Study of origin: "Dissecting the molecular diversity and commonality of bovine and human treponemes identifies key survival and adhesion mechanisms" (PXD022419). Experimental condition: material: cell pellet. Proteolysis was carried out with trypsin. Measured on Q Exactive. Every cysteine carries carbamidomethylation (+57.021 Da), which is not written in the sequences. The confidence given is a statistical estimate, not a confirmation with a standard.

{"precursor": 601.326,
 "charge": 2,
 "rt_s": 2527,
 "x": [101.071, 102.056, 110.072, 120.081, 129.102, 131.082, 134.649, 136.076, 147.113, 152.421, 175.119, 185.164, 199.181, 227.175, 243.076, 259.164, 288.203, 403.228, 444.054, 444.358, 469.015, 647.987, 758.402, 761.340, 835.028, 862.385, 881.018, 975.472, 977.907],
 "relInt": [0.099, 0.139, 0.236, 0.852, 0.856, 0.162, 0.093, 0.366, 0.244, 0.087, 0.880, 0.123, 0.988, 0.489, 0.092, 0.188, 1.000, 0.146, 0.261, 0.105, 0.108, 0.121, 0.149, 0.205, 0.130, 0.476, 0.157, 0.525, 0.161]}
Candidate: ILITNDEDIR
Confidence in the match: 99%
Modifications: none | Share of listed intensity explained: 51% | Bond coverage: 6 of 9
Peak labels:
m/z 102.06: immonium E
m/z 175.12: y1
m/z 199.18: a2
m/z 227.18: b2
m/z 288.20: y2
m/z 403.23: y3
m/z 761.34: y6
m/z 862.39: y7
m/z 975.47: y8